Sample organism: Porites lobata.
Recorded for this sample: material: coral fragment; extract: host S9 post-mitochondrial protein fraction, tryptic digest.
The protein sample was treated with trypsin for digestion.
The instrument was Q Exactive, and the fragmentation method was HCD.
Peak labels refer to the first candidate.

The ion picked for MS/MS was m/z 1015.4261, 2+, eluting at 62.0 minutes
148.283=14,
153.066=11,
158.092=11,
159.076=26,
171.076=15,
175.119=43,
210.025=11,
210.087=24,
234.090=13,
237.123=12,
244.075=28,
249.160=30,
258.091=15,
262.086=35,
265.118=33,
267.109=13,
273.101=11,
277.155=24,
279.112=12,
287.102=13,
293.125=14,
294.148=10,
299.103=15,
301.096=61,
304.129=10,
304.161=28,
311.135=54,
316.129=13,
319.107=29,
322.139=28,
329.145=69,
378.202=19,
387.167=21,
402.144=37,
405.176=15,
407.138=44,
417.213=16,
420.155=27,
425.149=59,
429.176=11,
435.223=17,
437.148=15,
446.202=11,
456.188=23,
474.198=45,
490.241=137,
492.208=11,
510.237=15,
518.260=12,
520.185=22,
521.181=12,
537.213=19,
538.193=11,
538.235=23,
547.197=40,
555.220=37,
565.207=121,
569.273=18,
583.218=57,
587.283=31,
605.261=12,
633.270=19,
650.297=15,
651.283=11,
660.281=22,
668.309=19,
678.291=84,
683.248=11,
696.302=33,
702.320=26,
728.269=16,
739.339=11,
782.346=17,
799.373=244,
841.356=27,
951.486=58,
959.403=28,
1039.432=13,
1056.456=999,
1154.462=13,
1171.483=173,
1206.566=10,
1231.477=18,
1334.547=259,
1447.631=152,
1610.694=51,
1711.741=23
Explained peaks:
y1 +R 175.12
y2 +E 304.16
y3 +W 490.24
y5 +PD 702.32
y6 +P 799.37
y7 +C[Carbamidomethyl] 959.40
y8 +P 1056.46
y9 +D 1171.48
y10 +Y 1334.55
y11 +I 1447.63
y12 +Y 1610.69
y13 +T 1711.74
b2 +GT 159.08
b3 +C[Carbamidomethyl] 319.11
b4 +T 420.16
b5 +Y 583.22
b6 +I 696.30
b10 1231.48
y1-17 158.09
y6-17 782.35
y8-17 1039.43
y9-17 1154.46
b3-18 301.10
b4-18 402.14
b5-18 565.21
b6-18 678.29
b7-18 841.36
a5 555.22
a6 668.31
int. TC[Carbamidomethyl]-28 234.09
int. TY-28 237.12
int. TC[Carbamidomethyl]-18 244.08
int. YI-28 249.16
int. PC[Carbamidomethyl] 258.09
int. TC[Carbamidomethyl] 262.09
int. TY 265.12
int. YI 277.16
int. WE 316.13
int. TYI 378.20
int. C[Carbamidomethyl]TY-18 407.14
int. C[Carbamidomethyl]TY 425.15
int. C[Carbamidomethyl]TYI 538.24
Call: GTC[Carbamidomethyl]TYIYDPC[Carbamidomethyl]PPDWER, 99%
PTMs: carbamidomethylation on C3 and carbamidomethylation on C10; Calculated monoisotopic mass: 2028.8346 Da; Error: +1.5 ppm; Cleavages seen: 13 of 15; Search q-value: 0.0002; Source protein: Uncharacterized protein (PLOB_00001912, A0ABN8Q3T8); Species: Porites lobata; Measured neutral mass: 2028.838 Da; Order not fixed by the main ion series: G1-T2, P12-D13